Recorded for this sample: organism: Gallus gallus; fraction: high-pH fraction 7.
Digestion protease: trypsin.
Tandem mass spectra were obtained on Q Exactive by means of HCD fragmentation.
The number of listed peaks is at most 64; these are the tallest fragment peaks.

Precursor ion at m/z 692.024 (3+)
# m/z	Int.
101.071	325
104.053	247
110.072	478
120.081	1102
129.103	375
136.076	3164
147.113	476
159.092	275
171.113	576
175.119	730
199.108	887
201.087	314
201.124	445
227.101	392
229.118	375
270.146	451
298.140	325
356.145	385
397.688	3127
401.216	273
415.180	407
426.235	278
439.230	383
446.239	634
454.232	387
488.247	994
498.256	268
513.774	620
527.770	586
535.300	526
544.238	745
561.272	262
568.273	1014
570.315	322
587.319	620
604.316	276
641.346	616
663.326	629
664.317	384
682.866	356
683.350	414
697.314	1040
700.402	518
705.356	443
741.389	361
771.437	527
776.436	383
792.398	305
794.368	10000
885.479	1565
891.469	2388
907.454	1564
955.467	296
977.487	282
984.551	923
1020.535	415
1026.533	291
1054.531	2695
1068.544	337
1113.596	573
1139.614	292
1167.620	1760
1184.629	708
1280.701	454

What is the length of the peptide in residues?
18 amino acid residues.

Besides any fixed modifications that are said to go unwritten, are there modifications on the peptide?
No, none to report.

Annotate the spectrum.
ion	m/z
y1	175.119
y3	439.230
y4	568.273
y5	697.314
y6	794.368
y6 2+	397.688
y7	907.454
y7 2+	454.232
y8	1020.535
b5	535.300
b8	776.436
b9	891.469
b9 2+	446.239
b10	1054.531
b10 2+	527.770
b11	1167.620
b12	1280.701
a2	129.103
a10	1026.533
LG internal	171.113
PE-CO internal	199.108
LD-CO internal	201.124
PE internal	227.101
LD internal	229.118
PEE internal	356.145
immonium Q	101.071
immonium H	110.072
immonium Y	136.076

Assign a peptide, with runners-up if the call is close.
VGQHLGALDYLLPEEYTR
Probability correct: 99%
Other candidates: -

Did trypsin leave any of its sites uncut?
No missed cleavages.

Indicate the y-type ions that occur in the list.
y1, y3, y4, y5, y6, y7 and y8.

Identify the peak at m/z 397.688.
m/z 397.688, ion y6 2+, the last 6 residues (PEEYTR), charge 2+.

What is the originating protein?
AarF domain-containing protein kinase 1 (ADCK1, Q5ZMT7, Gallus gallus), residues 93 to 110.